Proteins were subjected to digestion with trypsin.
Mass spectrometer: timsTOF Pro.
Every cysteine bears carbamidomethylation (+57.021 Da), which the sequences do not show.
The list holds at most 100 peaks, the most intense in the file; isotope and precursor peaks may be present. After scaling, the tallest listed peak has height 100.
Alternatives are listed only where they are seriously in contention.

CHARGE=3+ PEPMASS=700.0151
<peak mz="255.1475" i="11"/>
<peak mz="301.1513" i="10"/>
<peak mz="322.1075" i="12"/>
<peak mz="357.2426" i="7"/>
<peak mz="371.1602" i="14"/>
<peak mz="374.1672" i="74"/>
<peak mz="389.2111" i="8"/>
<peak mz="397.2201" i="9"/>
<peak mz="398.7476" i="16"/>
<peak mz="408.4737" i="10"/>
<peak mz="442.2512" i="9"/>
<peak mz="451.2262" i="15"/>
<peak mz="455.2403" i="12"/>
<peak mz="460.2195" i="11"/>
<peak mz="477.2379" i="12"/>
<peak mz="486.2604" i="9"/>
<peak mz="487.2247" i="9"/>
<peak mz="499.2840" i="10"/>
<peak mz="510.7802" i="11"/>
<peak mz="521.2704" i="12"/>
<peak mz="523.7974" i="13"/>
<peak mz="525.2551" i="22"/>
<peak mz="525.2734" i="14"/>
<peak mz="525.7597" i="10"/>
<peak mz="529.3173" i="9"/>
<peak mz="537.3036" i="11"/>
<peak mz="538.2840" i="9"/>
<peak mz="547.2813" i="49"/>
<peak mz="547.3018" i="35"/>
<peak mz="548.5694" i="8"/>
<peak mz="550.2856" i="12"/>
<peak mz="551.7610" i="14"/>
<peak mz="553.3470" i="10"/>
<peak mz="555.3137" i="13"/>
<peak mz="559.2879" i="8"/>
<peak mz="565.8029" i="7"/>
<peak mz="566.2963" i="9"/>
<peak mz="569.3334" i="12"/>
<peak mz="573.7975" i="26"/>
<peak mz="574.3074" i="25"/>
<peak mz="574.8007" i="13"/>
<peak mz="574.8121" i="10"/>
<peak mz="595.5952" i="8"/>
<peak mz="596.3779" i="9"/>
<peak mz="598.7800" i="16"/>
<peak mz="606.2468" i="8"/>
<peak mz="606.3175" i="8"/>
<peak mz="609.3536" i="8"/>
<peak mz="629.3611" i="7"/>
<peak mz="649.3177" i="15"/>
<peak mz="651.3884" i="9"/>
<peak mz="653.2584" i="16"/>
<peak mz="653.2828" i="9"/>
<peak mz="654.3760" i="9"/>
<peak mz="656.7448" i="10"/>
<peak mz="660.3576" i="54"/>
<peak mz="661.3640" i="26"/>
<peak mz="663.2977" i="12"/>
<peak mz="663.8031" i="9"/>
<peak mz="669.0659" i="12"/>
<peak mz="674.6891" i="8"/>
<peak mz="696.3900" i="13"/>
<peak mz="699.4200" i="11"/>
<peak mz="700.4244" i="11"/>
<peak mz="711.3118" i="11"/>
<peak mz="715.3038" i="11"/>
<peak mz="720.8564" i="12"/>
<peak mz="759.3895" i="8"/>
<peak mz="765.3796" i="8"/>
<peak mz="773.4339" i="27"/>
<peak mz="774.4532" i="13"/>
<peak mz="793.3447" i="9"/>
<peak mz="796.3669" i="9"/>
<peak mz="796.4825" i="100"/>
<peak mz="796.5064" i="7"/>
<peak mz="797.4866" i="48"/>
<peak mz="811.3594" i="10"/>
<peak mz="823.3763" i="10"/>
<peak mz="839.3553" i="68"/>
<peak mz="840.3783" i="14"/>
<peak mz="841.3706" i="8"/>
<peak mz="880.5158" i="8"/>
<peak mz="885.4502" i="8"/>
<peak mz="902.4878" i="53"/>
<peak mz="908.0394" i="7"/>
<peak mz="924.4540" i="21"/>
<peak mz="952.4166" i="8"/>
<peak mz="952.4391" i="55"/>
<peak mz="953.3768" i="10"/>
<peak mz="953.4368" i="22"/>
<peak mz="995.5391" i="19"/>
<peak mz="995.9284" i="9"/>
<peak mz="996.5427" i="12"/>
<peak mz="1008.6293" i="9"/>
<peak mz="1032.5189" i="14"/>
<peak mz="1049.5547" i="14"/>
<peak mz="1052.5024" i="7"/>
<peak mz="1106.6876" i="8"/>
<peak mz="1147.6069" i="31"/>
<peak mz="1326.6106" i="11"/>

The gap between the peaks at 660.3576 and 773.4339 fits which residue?
A residue mass of 113.0841, that of leucine or isoleucine (L/I), matches the observed gap of 113.0763.

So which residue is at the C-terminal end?
The residue is lysine (K).

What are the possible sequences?
EALHSDWLPFELLASGGQK (0.99)

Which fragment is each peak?
PFE internal = 374.1672, y4 = 389.2111, WLP internal = 397.2201, b4 = 451.2262, b9^2 = 525.2551, y10^2 = 525.2734, b9^2 iso1 = 525.7597, y6 = 547.2813, y11^2 = 573.7975, b10^2 = 598.7800, b6 = 653.2828, y7 = 660.3576, y7 iso1 = 661.3640, b11^2 = 663.2977, b11^2 iso1 = 663.8031, y8 = 773.4339, b7 = 839.3553, y9-NH3 = 885.4502, y9 = 902.4878, a8 = 924.4540, b8 = 952.4391, b8 iso1 = 953.4368, y10-NH3 = 1032.5189, y10 = 1049.5547